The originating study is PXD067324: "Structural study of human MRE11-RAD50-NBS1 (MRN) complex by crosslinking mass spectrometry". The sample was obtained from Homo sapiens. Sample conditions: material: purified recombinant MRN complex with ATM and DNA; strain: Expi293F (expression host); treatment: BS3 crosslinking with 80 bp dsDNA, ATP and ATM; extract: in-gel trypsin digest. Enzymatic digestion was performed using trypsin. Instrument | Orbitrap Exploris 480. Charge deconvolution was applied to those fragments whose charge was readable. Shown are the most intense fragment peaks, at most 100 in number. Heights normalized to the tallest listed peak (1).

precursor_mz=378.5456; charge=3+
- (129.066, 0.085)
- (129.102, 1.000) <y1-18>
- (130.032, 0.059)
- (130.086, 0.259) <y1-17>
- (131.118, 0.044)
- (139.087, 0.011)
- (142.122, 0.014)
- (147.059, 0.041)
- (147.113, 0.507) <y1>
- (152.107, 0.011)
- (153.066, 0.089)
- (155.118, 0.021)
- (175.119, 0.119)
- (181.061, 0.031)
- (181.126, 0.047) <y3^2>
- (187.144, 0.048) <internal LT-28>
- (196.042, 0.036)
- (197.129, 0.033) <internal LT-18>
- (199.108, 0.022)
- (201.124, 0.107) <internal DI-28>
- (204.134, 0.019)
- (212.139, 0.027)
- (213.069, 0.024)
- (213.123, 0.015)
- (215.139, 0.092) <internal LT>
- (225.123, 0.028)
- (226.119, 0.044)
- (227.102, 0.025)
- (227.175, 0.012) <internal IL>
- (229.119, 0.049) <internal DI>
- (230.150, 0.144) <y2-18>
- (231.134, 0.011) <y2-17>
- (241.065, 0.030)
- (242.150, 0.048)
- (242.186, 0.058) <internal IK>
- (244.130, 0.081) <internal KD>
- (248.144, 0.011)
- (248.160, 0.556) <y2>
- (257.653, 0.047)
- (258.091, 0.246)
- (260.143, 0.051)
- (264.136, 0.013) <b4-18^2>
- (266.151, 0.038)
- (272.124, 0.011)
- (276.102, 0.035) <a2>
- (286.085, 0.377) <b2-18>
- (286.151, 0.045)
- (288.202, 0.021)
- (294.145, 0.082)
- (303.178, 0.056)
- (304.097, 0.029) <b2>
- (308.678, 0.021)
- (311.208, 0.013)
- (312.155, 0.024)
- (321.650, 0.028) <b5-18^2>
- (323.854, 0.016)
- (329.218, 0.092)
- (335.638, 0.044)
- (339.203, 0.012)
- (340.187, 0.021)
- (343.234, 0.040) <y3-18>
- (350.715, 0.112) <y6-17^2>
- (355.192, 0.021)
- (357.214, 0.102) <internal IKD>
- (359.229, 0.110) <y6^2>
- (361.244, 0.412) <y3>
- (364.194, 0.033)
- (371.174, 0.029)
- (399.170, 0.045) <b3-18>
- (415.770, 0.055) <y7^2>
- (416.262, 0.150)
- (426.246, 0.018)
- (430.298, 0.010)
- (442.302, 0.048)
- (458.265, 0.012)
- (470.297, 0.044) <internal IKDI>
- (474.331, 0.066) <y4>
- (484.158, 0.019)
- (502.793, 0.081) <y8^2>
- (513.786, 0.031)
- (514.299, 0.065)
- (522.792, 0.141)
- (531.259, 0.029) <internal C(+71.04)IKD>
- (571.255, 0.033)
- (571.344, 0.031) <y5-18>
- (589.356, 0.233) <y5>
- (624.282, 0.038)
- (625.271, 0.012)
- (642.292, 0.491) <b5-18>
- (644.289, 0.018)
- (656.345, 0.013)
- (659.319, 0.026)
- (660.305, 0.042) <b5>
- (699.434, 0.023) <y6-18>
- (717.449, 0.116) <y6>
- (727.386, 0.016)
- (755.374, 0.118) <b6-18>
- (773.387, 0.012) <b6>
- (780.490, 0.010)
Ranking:
#1 EC(+71.04)IKDILTK, 0.90
Mods: propionamide on C2 | Elemental formula: C49H88N12O16S | Matched intensity: 70% | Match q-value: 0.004 | Order not fixed by the main ion series: none